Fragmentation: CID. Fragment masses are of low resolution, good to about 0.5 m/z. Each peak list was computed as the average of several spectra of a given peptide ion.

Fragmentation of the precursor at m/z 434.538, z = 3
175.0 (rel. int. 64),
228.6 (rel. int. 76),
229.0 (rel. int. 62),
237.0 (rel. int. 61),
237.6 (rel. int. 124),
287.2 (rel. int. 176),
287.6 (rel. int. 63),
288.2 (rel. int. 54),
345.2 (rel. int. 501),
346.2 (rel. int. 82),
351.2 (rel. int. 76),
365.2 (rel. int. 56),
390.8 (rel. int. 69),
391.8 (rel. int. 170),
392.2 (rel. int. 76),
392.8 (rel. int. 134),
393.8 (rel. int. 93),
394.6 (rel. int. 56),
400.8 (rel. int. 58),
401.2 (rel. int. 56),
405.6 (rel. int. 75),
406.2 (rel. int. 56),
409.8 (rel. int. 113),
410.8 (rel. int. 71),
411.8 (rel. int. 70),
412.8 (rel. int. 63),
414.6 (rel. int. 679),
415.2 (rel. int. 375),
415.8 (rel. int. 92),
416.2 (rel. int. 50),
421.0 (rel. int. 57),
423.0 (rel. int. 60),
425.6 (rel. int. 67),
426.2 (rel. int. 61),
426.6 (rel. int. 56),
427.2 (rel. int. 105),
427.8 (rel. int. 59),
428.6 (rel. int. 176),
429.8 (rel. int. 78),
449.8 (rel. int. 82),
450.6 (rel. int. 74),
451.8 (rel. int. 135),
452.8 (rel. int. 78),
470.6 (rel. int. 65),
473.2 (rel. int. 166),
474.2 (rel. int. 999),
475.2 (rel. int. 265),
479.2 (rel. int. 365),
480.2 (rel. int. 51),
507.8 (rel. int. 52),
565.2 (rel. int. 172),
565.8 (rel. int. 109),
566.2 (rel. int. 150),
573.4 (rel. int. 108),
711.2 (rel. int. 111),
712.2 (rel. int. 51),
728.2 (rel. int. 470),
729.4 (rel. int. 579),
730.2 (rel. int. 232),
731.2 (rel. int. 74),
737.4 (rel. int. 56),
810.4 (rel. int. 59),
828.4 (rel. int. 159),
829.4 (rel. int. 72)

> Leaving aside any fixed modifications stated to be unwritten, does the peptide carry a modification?
Nope.

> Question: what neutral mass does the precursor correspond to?
A neutral mass of 1300.592 Da follows from (m/z − 1.00728) × 3.

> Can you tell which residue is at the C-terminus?
Arginine, written R.

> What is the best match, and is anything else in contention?
#1 ATYDDYVEGLR (prob. 99%)

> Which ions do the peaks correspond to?
175.0 = y1; 345.2 = y3; 474.2 = y4; 237.6 = y4++; 573.4 = y5; 287.2 = y5++; 426.2 = y7++; 565.2 = y9++; 729.4 = b6; 828.4 = b7; 414.6 = b7++; 479.2 = b8++; 711.2 = b6-H2O; 428.6 = precursor-H2O+++; 475.2 = y4 M+1; 712.2 = b6-H2O M+1; 829.4 = b7 M+1